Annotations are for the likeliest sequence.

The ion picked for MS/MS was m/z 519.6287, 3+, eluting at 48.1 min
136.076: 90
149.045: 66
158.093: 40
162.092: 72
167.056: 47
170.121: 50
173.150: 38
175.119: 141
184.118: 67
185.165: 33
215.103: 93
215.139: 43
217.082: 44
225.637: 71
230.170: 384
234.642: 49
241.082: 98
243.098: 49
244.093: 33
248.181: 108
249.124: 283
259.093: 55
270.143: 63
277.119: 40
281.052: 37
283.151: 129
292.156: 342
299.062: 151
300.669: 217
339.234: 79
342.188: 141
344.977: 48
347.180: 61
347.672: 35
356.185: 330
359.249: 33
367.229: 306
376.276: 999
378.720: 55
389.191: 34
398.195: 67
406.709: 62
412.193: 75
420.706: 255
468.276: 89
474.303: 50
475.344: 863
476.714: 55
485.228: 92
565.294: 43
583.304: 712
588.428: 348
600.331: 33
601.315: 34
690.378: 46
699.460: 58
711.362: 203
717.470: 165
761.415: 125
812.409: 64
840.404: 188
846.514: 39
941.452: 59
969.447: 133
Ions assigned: y1 376.28, y2 475.34, b3 583.30, intact tag 230.17, y3 588.43, b3 2+ 292.16, b4 2+ 356.19, b1 367.23, b5 2+ 420.71, b4 711.36, b5 840.40, y4 717.47, b6 969.45, b3-H2O 2+ 283.15, int(EE-H2O) 241.08, b6 2+ 485.23, b2 468.28, a1 339.23, b5-NH3 2+ 412.19, b2-H2O 2+ 225.64, b1 2+ 184.12, a5 812.41, b4-H2O 2+ 347.18, a6 941.45, y4-H2O 699.46, b6-NH3 2+ 476.71, int(EE) 259.09, b2 2+ 234.64, int(TD) 217.08, b3-H2O 565.29, y5 846.51, b4-NH3 2+ 347.67, int(DQ) 244.09, y1-NH3 359.25
Potential peptides: {"[+229.1629]-HTDQEELVK[+229.1629]": "very strong, 99%"}
PTMs: a TMT 6/10/11-plex tag on the N-terminus and a TMT 6/10/11-plex tag on K9 | Chemical formula: C62[13C]8H115N15[15N]2O22 | Error: +2.0 ppm | Bond coverage: 8 of 8 | Taxon: Mus musculus | Neutral mass: 1555.864 Da

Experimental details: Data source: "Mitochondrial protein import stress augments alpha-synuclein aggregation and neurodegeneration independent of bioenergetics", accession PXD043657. Origin (species): Mus musculus. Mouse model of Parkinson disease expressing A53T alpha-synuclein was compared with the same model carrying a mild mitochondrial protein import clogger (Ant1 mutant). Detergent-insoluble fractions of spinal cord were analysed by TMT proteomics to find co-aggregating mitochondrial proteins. The protease used was trypsin. Instrument = Orbitrap Fusion Lumos.